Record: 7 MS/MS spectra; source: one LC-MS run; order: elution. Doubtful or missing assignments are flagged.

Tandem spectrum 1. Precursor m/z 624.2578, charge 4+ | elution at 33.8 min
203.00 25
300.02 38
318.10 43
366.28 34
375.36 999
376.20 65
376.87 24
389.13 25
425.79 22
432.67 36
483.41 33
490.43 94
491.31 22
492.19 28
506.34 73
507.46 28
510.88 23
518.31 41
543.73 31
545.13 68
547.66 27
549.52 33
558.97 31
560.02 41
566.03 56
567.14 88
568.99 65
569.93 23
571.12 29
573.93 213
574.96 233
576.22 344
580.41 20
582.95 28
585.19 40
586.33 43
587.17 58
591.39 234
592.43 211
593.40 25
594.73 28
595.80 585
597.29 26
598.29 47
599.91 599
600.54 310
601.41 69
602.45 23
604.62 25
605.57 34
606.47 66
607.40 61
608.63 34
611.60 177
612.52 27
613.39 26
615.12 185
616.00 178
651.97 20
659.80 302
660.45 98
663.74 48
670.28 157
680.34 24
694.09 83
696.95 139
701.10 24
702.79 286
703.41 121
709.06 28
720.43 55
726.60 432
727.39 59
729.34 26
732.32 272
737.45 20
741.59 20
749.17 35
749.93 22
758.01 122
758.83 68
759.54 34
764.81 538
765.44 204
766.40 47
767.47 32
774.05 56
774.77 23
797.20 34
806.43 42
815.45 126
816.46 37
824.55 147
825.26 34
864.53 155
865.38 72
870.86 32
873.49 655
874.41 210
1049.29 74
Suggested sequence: DSDAES[Phospho]DAGKKESDDDSRPPHR
Certainty: likely
Alternatives: DSDAESDAGKKES[Phospho]DDDSRPPHR, long shot
Same sequence; the site is what is uncertain.
Organism: Mus musculus
Marked peaks under the best match:
y6²⁺ 375.36
b16²⁺ 873.49
precursor-H3PO4⁴⁺ 599.91
y20³⁺ 764.81
y19³⁺ 726.60
y17³⁺ 659.80
y18³⁺ 702.79
y6-NH3 or y20-H3PO4³⁺ 732.32
y10²⁺ 591.39
b17³⁺ 611.60
y7 864.53
b16-H3PO4²⁺ 824.55
y8²⁺ 490.43
y4 506.34
y7 M+1 865.38
b6-H3PO4 587.17
b3 318.10
b5 518.31
b11-H3PO4²⁺ 543.73
y4 M+1 507.46
b4 389.13
b2 203.00
b13-H3PO4²⁺ 651.97

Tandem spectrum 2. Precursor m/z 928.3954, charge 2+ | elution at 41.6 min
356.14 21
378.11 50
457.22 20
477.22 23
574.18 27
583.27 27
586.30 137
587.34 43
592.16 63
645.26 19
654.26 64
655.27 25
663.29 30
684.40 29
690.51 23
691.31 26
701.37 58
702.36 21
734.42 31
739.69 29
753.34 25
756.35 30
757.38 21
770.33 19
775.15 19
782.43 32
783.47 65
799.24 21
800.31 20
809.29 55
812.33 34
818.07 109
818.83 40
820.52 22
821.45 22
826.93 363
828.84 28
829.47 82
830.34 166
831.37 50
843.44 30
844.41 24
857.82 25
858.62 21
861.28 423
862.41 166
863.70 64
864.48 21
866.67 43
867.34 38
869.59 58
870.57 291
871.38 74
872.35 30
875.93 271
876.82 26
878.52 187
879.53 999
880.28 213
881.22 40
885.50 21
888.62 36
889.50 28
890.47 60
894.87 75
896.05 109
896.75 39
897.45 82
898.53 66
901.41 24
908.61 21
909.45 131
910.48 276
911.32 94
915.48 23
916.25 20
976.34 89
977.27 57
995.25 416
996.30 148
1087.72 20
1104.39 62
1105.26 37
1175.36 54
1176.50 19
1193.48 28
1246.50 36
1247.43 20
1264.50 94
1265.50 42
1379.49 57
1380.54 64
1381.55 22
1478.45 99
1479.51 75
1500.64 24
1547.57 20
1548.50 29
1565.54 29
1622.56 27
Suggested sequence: RAQTGS[Phospho]AGADPTADVSGQS
Certainty: very likely
Alternatives: RAQT[Phospho]GSAGADPTADVSGQS, long shot
Same sequence; the site is what is uncertain.
Formula: C69H115N24O34P | Matched intensity: 53% | Organism: Mus musculus
Marked peaks under the best match:
precursor-H3PO4²⁺ 879.53
y9 861.28
b10 995.25
b18-H3PO4²⁺ 826.93
b18²⁺ 875.93
y9 M+1 862.41
b10 M+1 996.30
b15 1478.45
b13 1264.50
y10 976.34
b10-H3PO4 897.45
b15 M+1 1479.51
b15-H3PO4 1380.54
b7-H3PO4 654.26
y6 592.16
y12 1104.39
b14 1379.49
b8 809.29
y4 378.11
b13 M+1 1265.50
y12 M+1 1105.26
b13-H2O 1246.50
b9-H3PO4 782.43
b16 1565.54
b16-NH3 1548.50
b12 1193.48
b6-H3PO4 583.27
y6-H2O 574.18
b17 1622.56
b7-H3PO4 M+1 655.27
y5 477.22
b15-H3PO4 M+1 1381.55
b3 356.14
b16-H2O 1547.57
b4 457.22
y7-H2O 645.26

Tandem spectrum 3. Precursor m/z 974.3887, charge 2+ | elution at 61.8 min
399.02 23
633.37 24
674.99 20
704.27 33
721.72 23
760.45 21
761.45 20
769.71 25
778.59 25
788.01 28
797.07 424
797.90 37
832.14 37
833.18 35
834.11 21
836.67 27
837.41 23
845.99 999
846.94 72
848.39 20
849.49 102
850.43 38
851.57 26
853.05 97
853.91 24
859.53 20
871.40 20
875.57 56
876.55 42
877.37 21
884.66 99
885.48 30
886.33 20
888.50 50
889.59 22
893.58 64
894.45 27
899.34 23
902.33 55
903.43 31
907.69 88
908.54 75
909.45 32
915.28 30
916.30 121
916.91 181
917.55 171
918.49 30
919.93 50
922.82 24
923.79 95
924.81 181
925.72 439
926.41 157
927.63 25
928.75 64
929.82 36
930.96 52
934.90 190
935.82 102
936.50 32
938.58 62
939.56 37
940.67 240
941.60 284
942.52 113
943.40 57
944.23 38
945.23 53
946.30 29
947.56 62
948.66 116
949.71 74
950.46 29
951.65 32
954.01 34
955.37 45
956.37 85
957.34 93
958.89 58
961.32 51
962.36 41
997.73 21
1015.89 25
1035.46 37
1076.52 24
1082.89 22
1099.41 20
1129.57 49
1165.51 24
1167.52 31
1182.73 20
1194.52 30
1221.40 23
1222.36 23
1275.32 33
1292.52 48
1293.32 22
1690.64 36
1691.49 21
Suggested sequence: EQPGDEYS[Phospho]EEEESVLK
Certainty: toss-up
Alternatives: EQPGDEYSEEEES[Phospho]VLK, long shot
Same sequence; the site is what is uncertain.
Marked peaks under the best match:
y14²⁺ 845.99
precursor-H3PO4²⁺ 925.72
y14-H3PO4²⁺ or y13²⁺ 797.07
b8-H3PO4 888.50
y9 1129.57
y10 1292.52
y14 1690.64
y6 704.27
y10-H3PO4 1194.52
b8-H3PO4 M+1 889.59
y10 M+1 1293.32
y14 M+1 1691.49

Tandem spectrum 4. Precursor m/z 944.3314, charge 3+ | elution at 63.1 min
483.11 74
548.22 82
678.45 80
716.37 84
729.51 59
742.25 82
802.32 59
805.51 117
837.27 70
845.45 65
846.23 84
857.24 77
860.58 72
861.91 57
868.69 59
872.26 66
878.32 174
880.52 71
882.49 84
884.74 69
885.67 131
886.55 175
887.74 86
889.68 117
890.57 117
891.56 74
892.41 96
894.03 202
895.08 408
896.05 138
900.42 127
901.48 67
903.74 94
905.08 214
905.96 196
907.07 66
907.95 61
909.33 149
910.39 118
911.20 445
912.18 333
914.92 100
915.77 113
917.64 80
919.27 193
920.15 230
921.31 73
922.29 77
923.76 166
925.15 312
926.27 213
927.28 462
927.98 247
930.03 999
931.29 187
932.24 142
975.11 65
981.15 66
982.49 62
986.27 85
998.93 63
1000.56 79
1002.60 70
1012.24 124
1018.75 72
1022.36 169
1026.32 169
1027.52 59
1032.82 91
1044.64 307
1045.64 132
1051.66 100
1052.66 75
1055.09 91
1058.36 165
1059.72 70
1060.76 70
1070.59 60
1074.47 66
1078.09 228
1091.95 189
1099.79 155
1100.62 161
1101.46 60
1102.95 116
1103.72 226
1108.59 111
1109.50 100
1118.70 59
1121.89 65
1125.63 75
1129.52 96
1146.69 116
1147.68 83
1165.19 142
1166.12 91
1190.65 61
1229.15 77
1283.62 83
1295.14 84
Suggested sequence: unknown

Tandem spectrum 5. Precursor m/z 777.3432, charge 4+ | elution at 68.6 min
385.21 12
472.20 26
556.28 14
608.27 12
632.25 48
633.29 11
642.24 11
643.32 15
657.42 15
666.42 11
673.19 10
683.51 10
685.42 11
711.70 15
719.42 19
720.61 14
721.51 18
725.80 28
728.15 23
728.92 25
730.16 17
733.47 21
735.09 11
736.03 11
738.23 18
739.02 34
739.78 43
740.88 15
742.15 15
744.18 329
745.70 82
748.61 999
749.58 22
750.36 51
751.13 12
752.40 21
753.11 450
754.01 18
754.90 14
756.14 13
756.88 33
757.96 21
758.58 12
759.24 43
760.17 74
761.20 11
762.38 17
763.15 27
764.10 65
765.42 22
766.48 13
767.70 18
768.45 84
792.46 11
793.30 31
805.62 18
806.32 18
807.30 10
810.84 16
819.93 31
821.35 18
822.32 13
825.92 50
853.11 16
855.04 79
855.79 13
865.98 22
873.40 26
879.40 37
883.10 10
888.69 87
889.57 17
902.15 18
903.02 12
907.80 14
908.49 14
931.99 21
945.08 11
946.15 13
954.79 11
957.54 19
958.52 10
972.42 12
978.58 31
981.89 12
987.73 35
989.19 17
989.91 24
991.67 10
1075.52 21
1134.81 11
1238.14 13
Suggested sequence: KYSDVEVPASVTGHSFASDGDS[Phospho]GTC[Carbamidomethyl]SPLR
Certainty: likely
Alternatives: KYSDVEVPASVTGHSFASDGDSGT[Phospho]C[Carbamidomethyl]SPLR, long shot
Same sequence; the site is what is uncertain.
Marked peaks under the best match:
precursor-H3PO4⁴⁺ 753.11
b17²⁺ 888.69
y5 632.25
y4 472.20
y6 733.47
b21²⁺ 1075.52
b18²⁺ 931.99
y5 M+1 633.29

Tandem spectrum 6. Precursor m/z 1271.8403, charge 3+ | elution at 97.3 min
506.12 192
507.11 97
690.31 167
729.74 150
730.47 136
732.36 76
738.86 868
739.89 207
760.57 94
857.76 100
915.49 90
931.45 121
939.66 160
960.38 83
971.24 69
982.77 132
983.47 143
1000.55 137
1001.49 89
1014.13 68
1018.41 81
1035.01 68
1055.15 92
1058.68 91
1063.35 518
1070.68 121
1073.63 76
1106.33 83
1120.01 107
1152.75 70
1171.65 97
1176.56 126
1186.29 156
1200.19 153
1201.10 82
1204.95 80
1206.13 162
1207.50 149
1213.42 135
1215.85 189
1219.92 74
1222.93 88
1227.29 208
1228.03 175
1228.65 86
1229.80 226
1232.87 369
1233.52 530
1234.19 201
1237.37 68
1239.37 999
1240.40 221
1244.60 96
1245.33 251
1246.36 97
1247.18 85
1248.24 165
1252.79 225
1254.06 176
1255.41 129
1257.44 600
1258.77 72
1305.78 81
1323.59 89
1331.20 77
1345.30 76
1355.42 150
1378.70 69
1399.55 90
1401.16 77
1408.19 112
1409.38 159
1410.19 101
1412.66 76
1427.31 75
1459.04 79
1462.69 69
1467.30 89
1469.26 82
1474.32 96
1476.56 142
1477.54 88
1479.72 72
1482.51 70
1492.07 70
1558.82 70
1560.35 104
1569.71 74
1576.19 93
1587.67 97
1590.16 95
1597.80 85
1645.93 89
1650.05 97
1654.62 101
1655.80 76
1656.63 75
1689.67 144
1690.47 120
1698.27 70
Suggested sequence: AEEEEC[Carbamidomethyl]ENDGVGGSLLC[Carbamidomethyl]S[Phospho]YGTPPDS[Phospho]PGNLLSFPR
Certainty: toss-up
Alternatives: AEEEEC[Carbamidomethyl]ENDGVGGSLLC[Carbamidomethyl]SYGT[Phospho]PPDS[Phospho]PGNLLSFPR, long shot; AEEEEC[Carbamidomethyl]ENDGVGGSLLC[Carbamidomethyl]SY[Phospho]GTPPDS[Phospho]PGNLLSFPR, long shot
Same sequence; the site is what is uncertain.
Organism: Mus musculus
Marked peaks under the best match:
precursor-H3PO4³⁺ 1239.37
y13²⁺ 738.86
b23-H2O²⁺ 1257.44
y18²⁺ 1063.35
b11-NH3 1245.33
y4 506.12
y22²⁺ 1248.24
b16 1689.67
y13 1476.56
y9 1000.55
b16 M+1 1690.47
b30²⁺ 1654.62
b11-NH3 M+1 1246.36
y9 M+1 1001.49
y13 M+1 1477.54
b9 1106.33
y27²⁺ 1469.26
y25-H3PO4²⁺ 1305.78
y6 732.36
y21²⁺ 1219.92
y14-H3PO4 1479.72
b31²⁺ 1698.27
y13-H3PO4 1378.70
y18-H3PO4²⁺ 1014.13

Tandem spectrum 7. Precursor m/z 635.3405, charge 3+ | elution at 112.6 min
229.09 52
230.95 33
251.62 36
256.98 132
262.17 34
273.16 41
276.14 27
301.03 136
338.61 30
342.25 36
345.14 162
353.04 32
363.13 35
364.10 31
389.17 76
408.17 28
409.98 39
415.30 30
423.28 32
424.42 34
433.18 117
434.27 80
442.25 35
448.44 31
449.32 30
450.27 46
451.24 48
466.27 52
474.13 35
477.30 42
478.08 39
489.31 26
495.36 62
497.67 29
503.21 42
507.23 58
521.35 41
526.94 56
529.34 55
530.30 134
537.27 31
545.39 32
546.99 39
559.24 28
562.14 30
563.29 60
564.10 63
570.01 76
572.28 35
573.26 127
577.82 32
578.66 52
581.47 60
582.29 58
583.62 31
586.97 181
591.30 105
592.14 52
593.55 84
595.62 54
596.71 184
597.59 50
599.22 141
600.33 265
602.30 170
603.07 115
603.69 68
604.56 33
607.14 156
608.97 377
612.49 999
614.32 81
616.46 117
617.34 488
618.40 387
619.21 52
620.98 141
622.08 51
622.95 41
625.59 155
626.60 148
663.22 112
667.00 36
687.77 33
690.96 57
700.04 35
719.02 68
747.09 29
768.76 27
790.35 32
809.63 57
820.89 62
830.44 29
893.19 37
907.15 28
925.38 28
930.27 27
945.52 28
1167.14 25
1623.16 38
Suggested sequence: not identified

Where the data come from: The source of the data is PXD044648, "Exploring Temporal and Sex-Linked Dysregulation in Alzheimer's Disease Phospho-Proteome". Sample source (organism): Mus musculus. Hippocampus lysed in 2% SDS with protease/phosphatase inhibitors, FASP digestion with LysC/trypsin, C18 desalting, TiO2 phosphopeptide enrichment; 300 ng injected, randomized; NanoAcquity UPLC with Orbitrap Elite LC-MS/MS. The sample: material: hippocampus; time: 9 months of age; extract: TiO2-enriched phosphopeptides. Digestion: trypsin. Instrument = LTQ Orbitrap Elite; fragmentation = CID. Low-resolution MS/MS; allow 0.5 m/z on fragment masses.